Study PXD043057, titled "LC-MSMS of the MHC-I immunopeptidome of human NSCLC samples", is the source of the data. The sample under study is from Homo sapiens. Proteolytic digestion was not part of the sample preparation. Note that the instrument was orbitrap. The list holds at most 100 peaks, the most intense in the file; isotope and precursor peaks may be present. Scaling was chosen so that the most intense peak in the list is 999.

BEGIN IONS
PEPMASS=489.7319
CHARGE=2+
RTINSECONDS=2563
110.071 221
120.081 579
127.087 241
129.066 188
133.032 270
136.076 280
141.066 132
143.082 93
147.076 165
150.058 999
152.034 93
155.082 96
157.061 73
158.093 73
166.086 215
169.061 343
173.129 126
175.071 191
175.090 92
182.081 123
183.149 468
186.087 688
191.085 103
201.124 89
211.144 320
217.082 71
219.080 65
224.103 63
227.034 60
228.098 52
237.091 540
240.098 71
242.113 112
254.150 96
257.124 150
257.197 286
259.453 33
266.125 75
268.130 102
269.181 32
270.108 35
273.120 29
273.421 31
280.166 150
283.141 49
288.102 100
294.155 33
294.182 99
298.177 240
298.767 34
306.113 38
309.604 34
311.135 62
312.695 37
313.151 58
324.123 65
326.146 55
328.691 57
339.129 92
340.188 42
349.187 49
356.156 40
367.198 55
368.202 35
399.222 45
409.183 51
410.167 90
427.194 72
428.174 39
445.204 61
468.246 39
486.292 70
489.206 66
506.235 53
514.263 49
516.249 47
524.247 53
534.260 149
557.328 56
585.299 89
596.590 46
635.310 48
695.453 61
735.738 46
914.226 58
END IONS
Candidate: GQASTPLSSM
Confidence: 0.99
Molecular formula: C39H67N11O16S; Theoretical neutral mass: 977.4488 Da; Explained intensity: 37%; Backbone bonds with an ion: 7 of 9; Protein match: Endothelial PAS domain-containing protein 1 (EPAS1, Q99814)
Annotated peaks: 150.058 y1, 186.087 b2, 237.091 y2, 169.061 b2-NH3, 298.177 PLS internal, 280.166 PLS-H2O internal, 257.124 b3, 534.260 y5, 158.093 a2, 427.194 b5-H2O, 240.098 b3-NH3, 219.080 y2-H2O, 324.123 y3, 445.204 b5, 326.146 b4-H2O, 524.247 b6-H2O, 635.310 y6, 516.249 y5-H2O, 399.222 STPL internal, 428.174 b5-NH3, 306.113 y3-H2O